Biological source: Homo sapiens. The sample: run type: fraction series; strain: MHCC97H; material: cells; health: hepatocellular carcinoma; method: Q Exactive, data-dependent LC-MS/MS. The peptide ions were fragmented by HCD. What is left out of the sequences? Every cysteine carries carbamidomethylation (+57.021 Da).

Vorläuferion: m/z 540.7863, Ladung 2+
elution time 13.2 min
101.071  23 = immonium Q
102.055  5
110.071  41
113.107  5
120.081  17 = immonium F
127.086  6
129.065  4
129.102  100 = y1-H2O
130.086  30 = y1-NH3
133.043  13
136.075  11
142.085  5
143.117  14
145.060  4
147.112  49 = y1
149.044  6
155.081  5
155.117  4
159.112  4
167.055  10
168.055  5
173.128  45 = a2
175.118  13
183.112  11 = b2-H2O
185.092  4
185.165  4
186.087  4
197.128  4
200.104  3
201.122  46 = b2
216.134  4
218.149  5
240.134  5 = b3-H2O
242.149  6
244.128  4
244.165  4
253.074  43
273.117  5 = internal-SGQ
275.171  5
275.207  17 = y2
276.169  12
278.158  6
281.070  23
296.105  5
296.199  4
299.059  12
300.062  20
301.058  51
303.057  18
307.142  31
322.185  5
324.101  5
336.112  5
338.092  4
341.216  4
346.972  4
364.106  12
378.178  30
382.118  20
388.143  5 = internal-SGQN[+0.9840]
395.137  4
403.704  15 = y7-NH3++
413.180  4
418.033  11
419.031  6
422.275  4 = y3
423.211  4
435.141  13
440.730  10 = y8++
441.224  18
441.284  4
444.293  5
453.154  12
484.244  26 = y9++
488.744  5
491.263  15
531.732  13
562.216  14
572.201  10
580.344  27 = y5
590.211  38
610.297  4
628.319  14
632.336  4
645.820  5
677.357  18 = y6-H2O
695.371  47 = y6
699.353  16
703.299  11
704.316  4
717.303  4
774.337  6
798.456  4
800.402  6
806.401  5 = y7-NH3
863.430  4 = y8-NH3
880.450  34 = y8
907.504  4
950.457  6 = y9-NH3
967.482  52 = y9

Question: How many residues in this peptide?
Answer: It has 10 residues.

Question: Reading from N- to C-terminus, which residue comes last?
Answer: That is lysine (K).

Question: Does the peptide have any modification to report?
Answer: Yes. Modification list: deamidation on N5.

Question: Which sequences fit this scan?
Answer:
  ISGQN[+0.9840]GTFKK - confident, 99%

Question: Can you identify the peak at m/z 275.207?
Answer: What appears at m/z 275.207 is y2, namely the last 2 residues (KK), charge 1+.

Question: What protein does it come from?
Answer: Serine/threonine-protein kinase VRK2 (VRK2, Q86Y07), residues 131 to 140.

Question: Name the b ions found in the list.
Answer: b2.